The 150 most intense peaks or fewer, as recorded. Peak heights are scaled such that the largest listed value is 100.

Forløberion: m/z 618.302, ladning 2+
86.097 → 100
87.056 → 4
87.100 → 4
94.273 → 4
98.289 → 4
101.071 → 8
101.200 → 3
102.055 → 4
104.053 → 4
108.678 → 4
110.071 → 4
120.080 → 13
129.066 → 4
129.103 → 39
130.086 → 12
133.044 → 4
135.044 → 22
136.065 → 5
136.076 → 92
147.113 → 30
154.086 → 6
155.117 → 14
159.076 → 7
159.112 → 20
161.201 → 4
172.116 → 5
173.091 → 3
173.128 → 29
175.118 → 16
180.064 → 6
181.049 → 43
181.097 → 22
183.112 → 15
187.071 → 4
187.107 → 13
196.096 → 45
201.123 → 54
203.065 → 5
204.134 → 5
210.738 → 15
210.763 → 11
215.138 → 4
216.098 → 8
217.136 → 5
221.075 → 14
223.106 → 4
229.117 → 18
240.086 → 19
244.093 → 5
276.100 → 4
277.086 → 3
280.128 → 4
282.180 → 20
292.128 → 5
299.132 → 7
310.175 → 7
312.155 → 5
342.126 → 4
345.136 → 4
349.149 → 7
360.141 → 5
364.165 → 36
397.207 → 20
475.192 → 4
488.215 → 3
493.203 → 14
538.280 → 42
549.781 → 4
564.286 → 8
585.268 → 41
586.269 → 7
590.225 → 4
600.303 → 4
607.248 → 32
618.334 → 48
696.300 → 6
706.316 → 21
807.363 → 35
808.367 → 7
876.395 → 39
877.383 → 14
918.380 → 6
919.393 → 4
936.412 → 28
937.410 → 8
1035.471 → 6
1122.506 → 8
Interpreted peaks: 147.113 is y1, 204.134 is y2, 364.165 is y3, 493.203 is y4, 607.248 is y5, 706.316 is y6, 807.363 is y7, 936.412 is y8, 1035.471 is y9, 1122.506 is y10, 201.123 is b2, 129.103 is y1-18, 130.086 is y1-17, 187.107 is y2-17, 475.192 is y4-18, 590.225 is y5-17, 183.112 is b2-18, 282.180 is b3-18, 173.128 is a2, 86.097 is imm L/I, 87.056 is imm N, 102.055 is imm E, 133.044 is imm C(cam), 87.100 is imm L/I+i, 808.367 is y7+i, 937.410 is y8+i
Best hit: LSVETVNEC[Carbamidomethyl]GK
Confidence: 0.99
Chemical formula: C50H86N14O20S
Monoisotopic mass: 1234.5864 Da
Explained intensity: 41%
Backbone bonds with an ion: 10 of 10
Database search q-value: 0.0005
Measured neutral mass: 1234.589 Da

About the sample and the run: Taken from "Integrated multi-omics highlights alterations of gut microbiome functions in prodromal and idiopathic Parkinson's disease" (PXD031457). Digestion: trypsin. For these measurements the instrument was Q Exactive HF.